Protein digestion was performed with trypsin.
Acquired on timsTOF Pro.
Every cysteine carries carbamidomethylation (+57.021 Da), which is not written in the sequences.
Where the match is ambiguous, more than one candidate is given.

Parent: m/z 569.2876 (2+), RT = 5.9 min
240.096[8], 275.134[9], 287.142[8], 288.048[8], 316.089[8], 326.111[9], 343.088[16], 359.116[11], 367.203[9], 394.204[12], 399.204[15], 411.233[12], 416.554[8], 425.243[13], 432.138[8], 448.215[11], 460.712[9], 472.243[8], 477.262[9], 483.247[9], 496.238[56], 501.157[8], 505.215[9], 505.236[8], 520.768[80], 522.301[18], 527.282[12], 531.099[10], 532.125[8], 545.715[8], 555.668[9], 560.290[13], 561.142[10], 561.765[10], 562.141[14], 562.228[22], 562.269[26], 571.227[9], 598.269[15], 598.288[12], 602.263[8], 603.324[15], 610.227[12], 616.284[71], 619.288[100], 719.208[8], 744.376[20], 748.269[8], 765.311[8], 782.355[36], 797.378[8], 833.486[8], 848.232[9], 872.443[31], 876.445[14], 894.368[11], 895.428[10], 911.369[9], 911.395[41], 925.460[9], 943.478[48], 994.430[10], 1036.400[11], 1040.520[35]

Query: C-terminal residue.
K, lysine.

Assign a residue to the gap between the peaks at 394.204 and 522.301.
Peak-to-peak difference 128.097; matches lysine (K), residue mass 128.095.

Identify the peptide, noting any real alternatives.
PPAGAKPQEDK 0.90

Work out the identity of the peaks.
394.20 (b5) | 399.20 (y7-H2O²⁺) | 425.24 (internal-AKPQ) | 472.24 (y9²⁺) | 483.25 (internal-KPQE) | 496.24 (b10²⁺) | 520.77 (y10²⁺) | 522.30 (b6) | 560.29 (p-H2O²⁺) | 598.29 (y5-H2O) | 616.28 (y5) | 744.38 (y6) | 872.44 (y8) | 876.45 (b9) | 925.46 (y9-H2O) | 943.48 (y9) | 1040.52 (y10)

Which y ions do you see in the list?
y5, y6, y8, y9 and y10.

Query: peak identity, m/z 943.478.
You are looking at y9 at m/z 943.478, which corresponds to the last 9 residues (AGAKPQEDK), charge 1+.